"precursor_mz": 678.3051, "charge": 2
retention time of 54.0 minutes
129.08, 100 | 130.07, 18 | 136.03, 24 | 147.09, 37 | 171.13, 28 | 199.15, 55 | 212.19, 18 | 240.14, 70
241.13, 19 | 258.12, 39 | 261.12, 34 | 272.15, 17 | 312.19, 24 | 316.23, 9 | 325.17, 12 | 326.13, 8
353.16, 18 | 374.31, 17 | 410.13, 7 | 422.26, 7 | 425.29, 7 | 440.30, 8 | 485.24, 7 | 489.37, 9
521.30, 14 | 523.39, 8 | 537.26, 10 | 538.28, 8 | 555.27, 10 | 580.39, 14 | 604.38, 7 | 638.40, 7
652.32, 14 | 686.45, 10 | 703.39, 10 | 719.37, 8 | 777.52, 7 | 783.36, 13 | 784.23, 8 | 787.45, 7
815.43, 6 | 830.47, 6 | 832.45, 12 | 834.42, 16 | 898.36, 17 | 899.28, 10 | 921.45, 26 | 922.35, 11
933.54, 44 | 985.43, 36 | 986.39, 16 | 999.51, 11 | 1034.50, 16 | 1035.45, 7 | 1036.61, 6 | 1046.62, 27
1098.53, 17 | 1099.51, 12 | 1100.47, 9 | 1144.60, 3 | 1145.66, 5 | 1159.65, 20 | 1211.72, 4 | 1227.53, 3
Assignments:
| m/z | ion |
|---|---|
| 147.09 | y1 +K |
| 261.12 | y2 +N |
| 374.31 | y3 +I |
| 521.30 | y4 +M[Oxidation] |
| 652.32 | y5 +M |
| 783.36 | y6 +M |
| 898.36 | y7 +D |
| 985.43 | y8 +S |
| 1098.53 | y9 +L |
| 258.12 | b2 +EQ |
| 129.08 | y1-H2O |
| 240.14 | b2-H2O |
| 353.16 | b3-H2O |
| 440.30 | b4-H2O |
| 555.27 | b5-H2O |
| 784.23 | y6 isotope |
| 899.28 | y7 isotope |
| 986.39 | y8 isotope |
| 1099.51 | y9 isotope |
Best match: EQLSDMMM[Oxidation]INK (0.95)
Chemical formula: C54H94N14O20S3
Theoretical neutral mass: 1354.5931 Da
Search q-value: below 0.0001
From protein: Ras GTPase-activating-like protein IQGAP1 (IQGAP1, P46940)
Measured neutral mass: 1354.596 Da
Order not fixed by the main ion series: E1-Q2

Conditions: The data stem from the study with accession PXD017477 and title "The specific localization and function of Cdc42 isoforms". The origin of the sample is Homo sapiens. Experimental condition: strain: HEK; material: cell lysate; extract: GFP-Trap immunoprecipitation, on-bead trypsin/LysC digest; time: 2 days after transfection. The protease used was trypsin. Mass spectrometer Orbitrap Fusion, fragmentation HCD. Fragment m/z values are accurate only to about 0.5.